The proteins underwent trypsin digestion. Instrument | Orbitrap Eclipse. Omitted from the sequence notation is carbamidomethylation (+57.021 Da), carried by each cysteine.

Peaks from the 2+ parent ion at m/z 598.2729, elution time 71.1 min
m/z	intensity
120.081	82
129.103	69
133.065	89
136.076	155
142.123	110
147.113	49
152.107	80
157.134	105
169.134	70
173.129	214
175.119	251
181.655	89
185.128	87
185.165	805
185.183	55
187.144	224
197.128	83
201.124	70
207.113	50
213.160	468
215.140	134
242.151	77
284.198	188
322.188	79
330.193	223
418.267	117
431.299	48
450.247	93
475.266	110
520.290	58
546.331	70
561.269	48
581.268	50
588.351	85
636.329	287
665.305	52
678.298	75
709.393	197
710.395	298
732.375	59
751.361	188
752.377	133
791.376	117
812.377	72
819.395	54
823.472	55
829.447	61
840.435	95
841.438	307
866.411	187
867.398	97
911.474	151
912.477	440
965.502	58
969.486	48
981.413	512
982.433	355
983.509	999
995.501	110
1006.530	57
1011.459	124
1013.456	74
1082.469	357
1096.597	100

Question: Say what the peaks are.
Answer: 981.41: y7; 1082.47: y8; 636.33: y4; 175.12: y1; 187.14: a2; 751.36: y5; 215.14: b2; 450.25: y3; 197.13: b2-H2O; 120.08: imm F; 322.19: y2

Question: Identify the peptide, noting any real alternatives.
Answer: LTDDDWQFR
Posterior probability: 0.99
Apparently also in the isolation window: VLAAMYQGTIK/2 at m/z 597.83, with 147.11: y1; 213.16: b2; 284.20: b3; 418.27: y4; 546.33: y5; 709.39: y6; 840.44: y7; 911.47: y8